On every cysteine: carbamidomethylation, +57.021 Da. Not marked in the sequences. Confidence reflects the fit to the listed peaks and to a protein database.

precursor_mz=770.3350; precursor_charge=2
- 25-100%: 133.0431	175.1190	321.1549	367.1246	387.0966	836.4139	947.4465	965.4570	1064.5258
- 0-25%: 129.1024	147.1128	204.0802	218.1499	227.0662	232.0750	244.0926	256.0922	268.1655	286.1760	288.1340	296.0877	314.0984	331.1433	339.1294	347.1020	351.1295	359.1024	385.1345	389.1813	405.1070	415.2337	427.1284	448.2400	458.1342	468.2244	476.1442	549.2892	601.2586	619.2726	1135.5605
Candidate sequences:
1) EDCAVEPW(kyn)TTEAK (confidence 90%)
Modified residues: oxidation to kynurenine on W8 | Monoisotopic mass: 1538.6559 Da | Precursor error: -0.3 ppm | Explained intensity: 65% | Bonds covered: 8 of 12 | Observed mass: 1538.655 Da
Peaks accounted for: 129.1024 is y1-H2O | 133.0431 is Imm-C(cam) | 147.1128 is y1 | 204.0802 is CA-CO internal | 218.1499 is y2 | 227.0662 is b2-H2O | 232.0750 is CA internal | 288.1340 is PW(kyn) internal | 331.1433 is CAV internal | 347.1020 is DCA internal | 387.0966 is b3-H2O | 389.1813 is PW(kyn)T internal | 405.1070 is b3 | 448.2400 is y4 | 458.1342 is b4-H2O | 476.1442 is b4 | 549.2892 is y5 | 619.2726 is PW(kyn)TTE internal | 836.4139 is y7 | 947.4465 is y8-H2O | 965.4570 is y8 | 1064.5258 is y9 | 1135.5605 is y10

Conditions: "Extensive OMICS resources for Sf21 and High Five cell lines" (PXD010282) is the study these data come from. The study's record names Spodoptera frugiperda and Trichoplusia ni. Sample conditions: strain: Sf21; material: cells; extract: tryptic peptides, high pH reversed-phase prefractionated; method: MaxQuant Andromeda peak list, HCD FTMS. Proteolysis was carried out with trypsin. Charge deconvolution was applied to those fragments whose charge was readable.